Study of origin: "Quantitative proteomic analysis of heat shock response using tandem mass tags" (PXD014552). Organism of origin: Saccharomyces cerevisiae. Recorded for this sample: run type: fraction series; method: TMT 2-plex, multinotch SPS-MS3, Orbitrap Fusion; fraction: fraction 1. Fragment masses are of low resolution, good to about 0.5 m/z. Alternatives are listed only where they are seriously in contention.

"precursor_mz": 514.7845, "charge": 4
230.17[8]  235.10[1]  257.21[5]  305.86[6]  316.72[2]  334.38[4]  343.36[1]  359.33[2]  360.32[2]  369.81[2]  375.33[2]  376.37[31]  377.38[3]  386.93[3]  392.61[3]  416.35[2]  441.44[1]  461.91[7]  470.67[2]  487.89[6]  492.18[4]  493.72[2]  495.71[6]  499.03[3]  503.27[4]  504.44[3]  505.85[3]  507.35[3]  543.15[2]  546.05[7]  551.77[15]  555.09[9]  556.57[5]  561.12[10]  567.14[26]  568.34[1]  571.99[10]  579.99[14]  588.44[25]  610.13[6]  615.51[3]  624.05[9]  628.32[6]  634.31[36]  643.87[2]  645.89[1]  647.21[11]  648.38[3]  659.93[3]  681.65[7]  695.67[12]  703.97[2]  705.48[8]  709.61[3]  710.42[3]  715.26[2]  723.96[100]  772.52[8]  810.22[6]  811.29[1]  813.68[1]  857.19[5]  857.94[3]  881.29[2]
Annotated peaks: y1 = 376.37 | y3 = 610.13 | y7++ = 461.91 | y9++ = 588.44 | y10++ = 624.05 | y11++ = 705.48 | y14+++ = 571.99 | b4 = 647.21 | b5 = 810.22 | b6 = 881.29 | b10++ = 659.93 | b11++ = 695.67 | b12++ = 723.96 | b13++ = 772.52 | b14+++ = 561.12 | y1 M+1 = 377.38 | b4 M+1 = 648.38 | b5 M+1 = 811.29
Proposed peptide: (tmt)-LSGC(cam)YAPRPSAGPHK(tmt) [confident]
Formula: C85[13C]8H148N24[15N]2O24S
Calculated mass: 2055.1090 Da
Residues whose order the peaks leave open: S2-C4, P7-R8, P9-S10